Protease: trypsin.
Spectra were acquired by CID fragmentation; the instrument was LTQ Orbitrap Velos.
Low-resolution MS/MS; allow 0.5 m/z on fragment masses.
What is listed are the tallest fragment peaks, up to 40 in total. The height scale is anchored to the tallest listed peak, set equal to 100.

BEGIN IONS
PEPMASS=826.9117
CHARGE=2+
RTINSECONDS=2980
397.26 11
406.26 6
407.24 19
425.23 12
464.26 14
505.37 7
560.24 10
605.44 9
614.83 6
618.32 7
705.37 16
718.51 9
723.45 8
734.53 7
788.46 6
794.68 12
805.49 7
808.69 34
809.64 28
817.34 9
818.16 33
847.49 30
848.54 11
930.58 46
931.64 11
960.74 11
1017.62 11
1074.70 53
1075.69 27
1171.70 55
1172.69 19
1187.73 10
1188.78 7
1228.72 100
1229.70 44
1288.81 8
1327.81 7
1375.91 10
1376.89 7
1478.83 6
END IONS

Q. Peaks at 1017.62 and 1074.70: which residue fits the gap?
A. The residue mass of glycine (G) is 57.02, which matches the gap of 57.08.

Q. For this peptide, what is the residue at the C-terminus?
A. Arginine (R)

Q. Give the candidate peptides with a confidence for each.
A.
#1 GPGGGVGPGSPVEMLADR	probable, 90%

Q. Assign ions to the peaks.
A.
605.44: y5
734.53: y6
930.58: y8
1017.62: y9
1074.70: y10
1171.70: y11
1228.72: y12
614.83: y12 2+
1327.81: y13
425.23: b6
723.45: b10
1478.83: b17
407.24: b6-H2O
464.26: b7-H2O
618.32: b9-H2O
705.37: b10-H2O
397.26: a6
818.16: prec-H2O 2+
931.64: y8 isotope
1075.69: y10 isotope
1172.69: y11 isotope
1229.70: y12 isotope